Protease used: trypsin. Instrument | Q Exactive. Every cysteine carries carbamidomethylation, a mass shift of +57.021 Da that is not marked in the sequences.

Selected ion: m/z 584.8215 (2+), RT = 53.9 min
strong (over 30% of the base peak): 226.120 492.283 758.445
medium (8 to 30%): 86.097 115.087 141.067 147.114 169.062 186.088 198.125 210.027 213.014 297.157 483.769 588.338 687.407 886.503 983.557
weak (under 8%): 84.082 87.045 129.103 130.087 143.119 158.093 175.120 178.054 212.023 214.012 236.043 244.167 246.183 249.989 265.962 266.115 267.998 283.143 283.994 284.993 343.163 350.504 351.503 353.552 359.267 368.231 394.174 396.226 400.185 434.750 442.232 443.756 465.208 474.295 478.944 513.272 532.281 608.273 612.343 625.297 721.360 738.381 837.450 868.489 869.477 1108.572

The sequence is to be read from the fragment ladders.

Neutral mass 1167.628 Da (precursor m/z 584.8215, 2+).

y ions in order from the C-terminus, measured from water plus a proton (19.018):
y1 147.114: +128.096 = K
y2 246.183: +99.069 = V
y3 359.267: +113.084 = L/I
y4 474.295: +115.028 = D
y5 588.338: +114.043 = N
y6 687.407: +99.069 = V
y7 758.445: +71.038 = A
y8 886.503: +128.058 = Q
y9 983.557: +97.054 = P
MH+ minus the last y ion: 185.08 = perhaps A + N, or G + Q (order unknown)

b ions in order from the N-terminus, measured from a proton (1.007):
b2 186.088: +185.081 = perhaps A + N, or G + Q (order unknown)
b3 283.143: +97.055 = P

Together the steps give [gap 185.081]PQAVNDLVK, with each open stretch written as its mass. Leu and Ile weigh the same, so both are written L.

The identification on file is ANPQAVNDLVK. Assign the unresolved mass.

185.081: AN, 185.080 by calculation
Its calculated mass is 1167.625 Da, and the precursor gives 1167.628.

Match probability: 99%
Fragment assignments:
K-NH3 immonium: 84.08
L/I immonium: 86.10
y1-H2O: 129.10
y1-NH3: 130.09
y1: 147.11
a2: 158.09
b2-NH3: 169.06
b2: 186.09
internal-PQ-CO: 198.13
internal-PQ: 226.12
y2: 246.18
b3-NH3: 266.12
b3: 283.14
internal-PQA: 297.16
internal-NDL: 343.16
y3: 359.27
b4-NH3: 394.17
internal-PQAV: 396.23
internal-AVND: 400.19
y8-H2O(2+): 434.75
internal-VNDL: 442.23
y8(2+): 443.76
b5-NH3: 465.21
y4: 474.30
y9-NH3(2+): 483.77
y9(2+): 492.28
y5: 588.34
internal-PQAVND: 625.30
y6: 687.41
y7: 758.45
y8-H2O: 868.49
y8-NH3: 869.48
y8: 886.50
y9: 983.56